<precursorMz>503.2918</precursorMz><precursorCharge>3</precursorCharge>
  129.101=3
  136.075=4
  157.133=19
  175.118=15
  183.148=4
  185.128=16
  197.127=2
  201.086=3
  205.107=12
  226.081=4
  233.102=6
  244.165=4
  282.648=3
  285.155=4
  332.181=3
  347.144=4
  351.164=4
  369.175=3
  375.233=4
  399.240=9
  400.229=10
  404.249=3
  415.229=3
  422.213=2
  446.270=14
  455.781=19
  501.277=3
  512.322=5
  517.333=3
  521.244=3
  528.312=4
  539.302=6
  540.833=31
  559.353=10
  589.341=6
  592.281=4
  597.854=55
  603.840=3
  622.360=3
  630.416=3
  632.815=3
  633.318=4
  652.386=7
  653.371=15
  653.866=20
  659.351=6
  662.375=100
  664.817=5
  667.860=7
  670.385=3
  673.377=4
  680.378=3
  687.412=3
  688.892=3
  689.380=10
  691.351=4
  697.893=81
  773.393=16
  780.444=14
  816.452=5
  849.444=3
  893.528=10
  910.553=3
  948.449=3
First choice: LAENGLIQIRPQR, firm
Modified residues: none | Formula: C65H114N22O19 | Error: -6.3 ppm | Backbone bonds with an ion: 9 of 12 | Order not fixed by the main ion series: Q8-R10, P11-Q12
Peaks accounted for:
y1 175.118
y3 400.229
y6^2 399.240
y7 910.553
y7^2 455.781
y8^2 512.322
y9^2 540.833
y10^2 597.854
y11^2 662.375
y12^2 697.893
b2 185.128
y4-NH3 539.302
y5-NH3 652.386
y6-NH3 780.444
y7-NH3 893.528
y10-NH3^2 589.341
y11-H2O^2 653.371
y11-NH3^2 653.866
y12-H2O^2 688.892
y12-NH3^2 689.380
a2 157.133
int(AE) 201.086
int(NGL) 285.155

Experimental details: Proteins were digested with trypsin. MS instrument: Orbitrap Fusion Lumos | fragmentation: HCD.